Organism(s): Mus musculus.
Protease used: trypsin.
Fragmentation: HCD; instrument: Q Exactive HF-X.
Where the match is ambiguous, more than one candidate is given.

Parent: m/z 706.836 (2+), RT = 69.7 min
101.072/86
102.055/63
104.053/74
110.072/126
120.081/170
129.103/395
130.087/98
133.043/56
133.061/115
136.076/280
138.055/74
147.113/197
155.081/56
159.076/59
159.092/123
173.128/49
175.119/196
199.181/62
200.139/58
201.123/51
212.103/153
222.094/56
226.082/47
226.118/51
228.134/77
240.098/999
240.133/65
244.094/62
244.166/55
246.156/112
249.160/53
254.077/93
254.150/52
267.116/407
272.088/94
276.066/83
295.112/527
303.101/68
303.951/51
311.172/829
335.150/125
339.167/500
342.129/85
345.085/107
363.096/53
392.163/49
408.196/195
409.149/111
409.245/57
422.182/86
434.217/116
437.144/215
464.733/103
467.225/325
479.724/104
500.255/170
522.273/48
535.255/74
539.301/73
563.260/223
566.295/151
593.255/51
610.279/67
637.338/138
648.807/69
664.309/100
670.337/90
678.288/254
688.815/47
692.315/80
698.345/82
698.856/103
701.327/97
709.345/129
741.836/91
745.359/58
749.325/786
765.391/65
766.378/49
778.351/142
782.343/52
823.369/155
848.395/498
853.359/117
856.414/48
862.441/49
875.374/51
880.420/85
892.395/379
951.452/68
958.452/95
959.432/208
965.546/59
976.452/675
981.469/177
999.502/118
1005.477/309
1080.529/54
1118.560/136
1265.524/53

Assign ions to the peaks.
b2 295.112; a2 267.116; y7 892.395; y8 1005.477; imm Y 136.076; y1 175.119; b3 408.196; y6 778.351; y9 1118.560; y5 664.309; y3 422.182; imm M 104.053; imm E 102.055; imm C(cam) 133.043; y7-NH3 875.374

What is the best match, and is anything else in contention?
1. MYIINNEIC[Carbamidomethyl]SR [99%]